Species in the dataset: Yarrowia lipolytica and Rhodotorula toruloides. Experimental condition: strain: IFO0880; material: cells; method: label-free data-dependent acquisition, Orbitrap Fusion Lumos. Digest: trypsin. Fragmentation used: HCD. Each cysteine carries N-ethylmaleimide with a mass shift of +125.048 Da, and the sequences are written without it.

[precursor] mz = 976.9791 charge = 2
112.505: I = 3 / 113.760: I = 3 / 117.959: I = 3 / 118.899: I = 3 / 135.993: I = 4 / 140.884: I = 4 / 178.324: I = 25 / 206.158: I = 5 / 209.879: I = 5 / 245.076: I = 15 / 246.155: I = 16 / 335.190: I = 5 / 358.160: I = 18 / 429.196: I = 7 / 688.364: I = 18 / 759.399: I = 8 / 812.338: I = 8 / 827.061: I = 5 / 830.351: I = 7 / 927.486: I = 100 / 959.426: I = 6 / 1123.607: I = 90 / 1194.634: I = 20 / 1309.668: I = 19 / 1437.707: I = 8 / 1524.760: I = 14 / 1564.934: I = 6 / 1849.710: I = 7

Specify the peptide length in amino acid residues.
20 residues in total.

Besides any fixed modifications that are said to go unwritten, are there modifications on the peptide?
No, nothing to report.

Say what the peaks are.
335.190 y3 +STK | 688.364 y7 | 759.399 y8 +A | 927.486 y10 +PA | 1123.607 y12 +PV | 1194.634 y13 +A | 1309.668 y14 +D | 1524.760 y16 +SQ | 245.076 b2 +DE | 358.160 b3 +L | 429.196 b4 +A | 830.351 b8 | 812.338 b8-H2O

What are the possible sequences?
DELASQDAPVPAAGPQASTK - 99%